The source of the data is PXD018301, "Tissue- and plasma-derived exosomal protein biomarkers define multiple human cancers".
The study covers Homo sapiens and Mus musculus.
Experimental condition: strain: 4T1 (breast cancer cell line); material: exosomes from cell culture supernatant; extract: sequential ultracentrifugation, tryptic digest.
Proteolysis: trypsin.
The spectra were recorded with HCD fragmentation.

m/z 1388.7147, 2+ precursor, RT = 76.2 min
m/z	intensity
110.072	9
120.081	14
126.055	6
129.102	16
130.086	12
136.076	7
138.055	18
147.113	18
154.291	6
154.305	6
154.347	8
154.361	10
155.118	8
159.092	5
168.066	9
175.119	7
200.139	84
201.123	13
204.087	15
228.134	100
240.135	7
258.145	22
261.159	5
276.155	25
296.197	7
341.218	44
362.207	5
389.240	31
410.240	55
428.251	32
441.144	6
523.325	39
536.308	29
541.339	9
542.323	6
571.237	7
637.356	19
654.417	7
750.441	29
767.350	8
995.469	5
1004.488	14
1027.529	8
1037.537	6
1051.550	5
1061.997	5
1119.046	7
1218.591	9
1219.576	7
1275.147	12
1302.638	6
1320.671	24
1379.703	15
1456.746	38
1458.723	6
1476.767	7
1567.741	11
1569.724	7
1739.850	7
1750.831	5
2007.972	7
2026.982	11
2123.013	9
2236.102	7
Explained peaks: 120.08 (immonium F) | 129.10 (y1-H2O) | 130.09 (y1-NH3) | 147.11 (y1) | 200.14 (a2) | 201.12 (int(IS)) | 228.13 (b2) | 258.15 (y2-H2O) | 261.16 (int(FL)) | 276.16 (y2) | 341.22 (b3) | 362.21 (int(LTF)) | 389.24 (y3) | 410.24 (b4-H2O) | 428.25 (b4) | 523.33 (b5-H2O) | 536.31 (y4) | 541.34 (b5) | 571.24 (int(PGEATD)) | 637.36 (y5) | 654.42 (b6) | 750.44 (y6) | 1004.49 (y17(2+)) | 1027.53 (b9) | 1062.00 (y18(2+)) | 1218.59 (y21(2+)) | 1275.15 (y22(2+)) | 1320.67 (y12) | 1379.70 (precursor-H2O(2+)) | 1456.75 (b12) | 1476.77 (y13) | 1739.85 (b15) | 2007.97 (y17) | 2026.98 (b18) | 2123.01 (y18) | 2236.10 (y19)
Top hit: [Carbamidomethyl]-GIISILDEEC[Carbamidomethyl]LRPGEATDLTFLEK
Certainty: 0.75